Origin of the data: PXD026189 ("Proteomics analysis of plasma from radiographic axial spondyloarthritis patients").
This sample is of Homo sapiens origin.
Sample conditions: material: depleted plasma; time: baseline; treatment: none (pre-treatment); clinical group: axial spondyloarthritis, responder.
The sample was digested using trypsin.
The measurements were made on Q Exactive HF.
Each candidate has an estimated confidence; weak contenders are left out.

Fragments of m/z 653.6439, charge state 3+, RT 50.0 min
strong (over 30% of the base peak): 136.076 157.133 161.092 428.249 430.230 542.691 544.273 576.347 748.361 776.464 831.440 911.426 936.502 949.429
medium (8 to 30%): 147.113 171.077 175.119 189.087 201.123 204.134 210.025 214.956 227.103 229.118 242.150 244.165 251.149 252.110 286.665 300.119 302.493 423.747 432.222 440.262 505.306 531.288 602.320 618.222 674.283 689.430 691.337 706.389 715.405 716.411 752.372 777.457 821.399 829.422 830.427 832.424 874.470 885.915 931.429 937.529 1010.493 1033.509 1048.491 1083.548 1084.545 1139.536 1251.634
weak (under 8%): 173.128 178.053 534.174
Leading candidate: TSQ[Deamidated]C[Carbamidomethyl]TLKEVYGFNPEGK, probability 0.99
Mods: deamidation on Q3 and carbamidomethylation on C4 | Chemical formula: C85H131N21O30S | Observed mass: 1957.910 Da | Residues the ladder does not order: T1-S2, C4-K7, P14-E15
Fragment annotation: y(7) at 748.361; y(4) at 430.230; Imm-Y at 136.076; y(8) at 911.426; b(8) at 949.429; y(5) at 544.273; a(2) at 161.092; EV internal at 229.118; b(2) at 189.087; y(2) at 204.134; b(9) at 1048.491; y(6) at 691.337; y(10) at 1139.536; EV-CO internal at 201.123; b(3)-H2O at 300.119; b(2)-H2O at 171.077; y(9) at 1010.493; y(1) at 147.113; y(14)^2+ at 821.399; PE internal at 227.103; y(15)^2+ at 885.915; b(6)-H2O at 674.283